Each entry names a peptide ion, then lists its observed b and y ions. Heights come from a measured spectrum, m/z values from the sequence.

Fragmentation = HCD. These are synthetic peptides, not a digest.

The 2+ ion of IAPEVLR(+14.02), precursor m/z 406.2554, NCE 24
185.128 : 8 b2 / 189.135 : 1 y1 / 302.219 : 1 y2 / 314.195 : 100 y5^2 /
349.713 : 4 y6^2 / 401.287 : 7 y3 / 530.330 : 7 y4 / 627.382 : 29 y5 /
698.420 : 3 y6

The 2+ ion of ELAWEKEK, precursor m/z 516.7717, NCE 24
147.113 : 20 y1 / 243.134 : 61 b2 / 276.155 : 10 y2 / 314.171 : 41 b3 /
360.190 : 20 y5^2 / 395.708 : 100 y6^2 / 404.250 : 26 y3 / 452.250 : 80 y7^2 /
500.250 : 9 b4 / 533.293 : 84 y4 / 629.293 : 4 b5 / 719.372 : 51 y5 /
790.409 : 100 y6 / 886.430 : 9 b7 / 903.493 : 6 y7

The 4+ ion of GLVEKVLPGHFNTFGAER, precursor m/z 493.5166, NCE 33
171.113 : 13 b2 / 175.119 : 18 y1 / 188.103 : 2 y3^2 / 270.181 : 8 b3 /
290.148 : 2 y5^2 / 304.162 : 10 y2 / 375.199 : 9 y3 / 399.224 : 7 b4 /
432.220 : 100 y4 / 515.806 : 8 b10^2 / 524.948 : 2 y14^3 / 527.319 : 4 b5 /
539.757 : 11 y9^2 / 568.268 : 5 y10^2 / 579.289 : 15 y5 / 589.340 : 5 b11^2 /
600.985 : 2 y16^3 / 616.794 : 35 y11^2 / 626.387 : 23 b6 / 646.362 : 12 b12^2 /
673.336 : 10 y12^2 / 680.336 : 7 y6 / 696.885 : 3 b13^2 / 722.870 : 2 y13^2 /
739.471 : 8 b7 / 786.918 : 3 y14^2 / 794.379 : 15 y7 / 893.545 : 4 b9 /
941.448 : 18 y8 / 1030.604 : 2 b10 / 1135.528 : 3 y10 / 1232.581 : 5 y11

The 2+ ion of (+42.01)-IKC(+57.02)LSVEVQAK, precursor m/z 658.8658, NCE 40
147.113 : 82 y1 / 218.150 : 100 y2 / 284.197 : 14 b2 / 346.208 : 80 y3 /
444.228 : 51 b3 / 445.277 : 93 y4 / 557.312 : 19 b4 / 574.320 : 53 y5 /
581.318 : 11 y10^2 / 673.388 : 23 y6 / 743.412 : 8 b6 / 760.420 : 73 y7 /
872.455 : 6 b7 / 873.504 : 52 y8 / 1033.535 : 48 y9 / 1161.630 : 6 y10

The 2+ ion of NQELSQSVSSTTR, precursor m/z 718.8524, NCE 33
175.119 : 6 y1 / 243.109 : 66 b2 / 276.167 : 5 y2 / 372.151 : 61 b3 /
377.214 : 5 y3 / 464.246 : 12 y4 / 485.235 : 11 b4 / 551.278 : 35 y5 /
572.267 : 4 b5 / 650.347 : 17 y6 / 700.326 : 4 b6 / 737.379 : 48 y7 /
865.437 : 28 y8 / 952.469 : 100 y9 / 1065.553 : 52 y10 / 1194.596 : 56 y11

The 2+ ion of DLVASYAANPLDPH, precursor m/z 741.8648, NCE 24
156.077 : 14 y1 / 229.118 : 73 b2 / 253.130 : 100 y2 / 328.187 : 69 b3 /
368.156 : 41 y3 / 399.224 : 32 b4 / 481.241 : 2 y4 / 486.256 : 18 b5 /
499.241 : 2 y9^2 / 542.757 : 2 y10^2 / 578.293 : 84 y5 / 627.809 : 7 y12^2 /
649.319 : 8 b6 / 692.336 : 38 y6 / 720.356 : 19 b7 / 763.373 : 44 y7 /
791.393 : 13 b8 / 834.410 : 53 y8 / 905.436 : 11 b9 / 997.474 : 34 y9 /
1002.489 : 4 b10 / 1084.506 : 47 y10 / 1115.573 : 5 b11 / 1155.543 : 51 y11 /
1230.600 : 3 b12 / 1254.611 : 6 y12

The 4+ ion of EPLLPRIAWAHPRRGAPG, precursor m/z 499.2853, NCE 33
173.092 : 6 y2 / 355.706 : 2 y7^2 / 457.252 : 2 y5 / 459.754 : 2 y9^2 /
482.273 : 1 y13^3 / 514.624 : 100 y14^3 / 552.318 : 27 y15^3 / 552.794 : 3 y10^2 /
584.337 : 2 b15^3 / 588.313 : 3 y11^2 / 590.013 : 22 y16^3 / 622.364 : 2 y17^3 /
644.855 : 4 y12^2

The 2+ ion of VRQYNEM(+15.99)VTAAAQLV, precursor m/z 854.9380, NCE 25
118.086 : 5 y1 / 231.170 : 24 y2 / 256.177 : 4 b2 / 359.229 : 20 y3 /
430.266 : 6 y4 / 469.213 : 2 b7^2 / 501.303 : 4 y5 / 518.748 : 4 b8^2 /
547.299 : 4 b4 / 569.271 : 17 b9^2 / 572.340 : 3 y6 / 604.790 : 35 b10^2 /
640.309 : 100 b11^2 / 661.342 : 6 b5 / 673.388 : 5 y7 / 675.827 : 82 b12^2 /
739.856 : 58 b13^2 / 790.384 : 5 b6 / 796.398 : 78 b14^2 / 937.420 : 8 b7 /
1036.488 : 26 b8 / 1137.536 : 18 b9 / 1208.573 : 33 b10 / 1279.610 : 34 b11 /
1350.647 : 38 b12 / 1478.706 : 17 b13

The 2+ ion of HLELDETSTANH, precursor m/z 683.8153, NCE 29
156.077 : 47 y1 / 251.150 : 100 b2 / 270.120 : 31 y2 / 341.157 : 7 y3 /
380.193 : 20 b3 / 493.277 : 6 b4 / 529.237 : 5 y5 / 630.284 : 8 y6 /
874.354 : 19 y8 / 987.438 : 22 y9 / 1116.480 : 74 y10 / 1211.554 : 28 b11 /
1229.564 : 28 y11

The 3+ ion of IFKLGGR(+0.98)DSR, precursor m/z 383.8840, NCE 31
175.119 : 11 y1 / 261.160 : 2 b2 / 262.151 : 100 y2 / 377.178 : 25 y3 /
389.255 : 23 b3 / 445.246 : 17 y8^2 / 488.267 : 1 b9^2 / 518.780 : 6 y9^2 /
591.284 : 6 y5 / 648.306 : 49 y6 / 761.390 : 66 y7

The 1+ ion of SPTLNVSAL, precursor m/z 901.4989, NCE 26
185.092 : 2 b2 / 286.140 : 7 b3 / 290.171 : 4 y3 / 389.239 : 1 y4 /
399.224 : 13 b4 / 503.282 : 10 y5 / 513.267 : 47 b5 / 612.335 : 100 b6 /
616.366 : 5 y6 / 699.367 : 24 b7 / 770.404 : 22 b8 / 814.467 : 2 y8

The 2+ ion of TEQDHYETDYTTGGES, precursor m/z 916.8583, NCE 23
231.098 : 8 b2 / 235.092 : 22 y2 / 292.114 : 16 y3 / 349.135 : 59 y4 /
450.183 : 100 y5 / 474.183 : 5 b4 / 551.231 : 68 y6 / 611.242 : 9 b5 /
641.747 : 7 b10^2 / 692.270 : 15 b11^2 / 742.794 : 7 b12^2 / 771.305 : 23 b13^2 /
774.305 : 17 b6 / 799.816 : 52 b14^2 / 829.321 : 7 y8 / 864.337 : 90 b15^2 /
903.348 : 44 b7 / 930.369 : 11 y9 / 1004.396 : 26 b8 / 1119.422 : 59 b9 /
1282.486 : 91 b10 / 1383.534 : 71 b11 / 1484.581 : 40 b12 / 1541.603 : 13 b13 /
1598.624 : 21 b14

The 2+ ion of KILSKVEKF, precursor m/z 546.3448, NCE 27
166.086 : 13 y1 / 242.186 : 15 b2 / 294.181 : 14 y2 / 355.270 : 8 b3 /
425.755 : 4 y7^2 / 442.302 : 4 b4 / 463.805 : 76 b8^2 / 482.297 : 11 y8^2 /
522.292 : 4 y4 / 570.397 : 7 b5 / 650.387 : 5 y5 / 669.466 : 6 b6 /
737.419 : 27 y6 / 798.508 : 30 b7 / 850.503 : 100 y7 / 963.587 : 58 y8

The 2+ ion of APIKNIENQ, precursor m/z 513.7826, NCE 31
147.076 : 100 y1 / 169.097 : 43 b2 / 261.119 : 51 y2 / 282.181 : 13 b3 /
410.276 : 20 b4 / 478.264 : 59 y8^2 / 524.319 : 15 b5 / 637.403 : 27 b6 /
745.384 : 16 y6 / 766.446 : 54 b7 / 858.468 : 16 y7 / 880.489 : 35 b8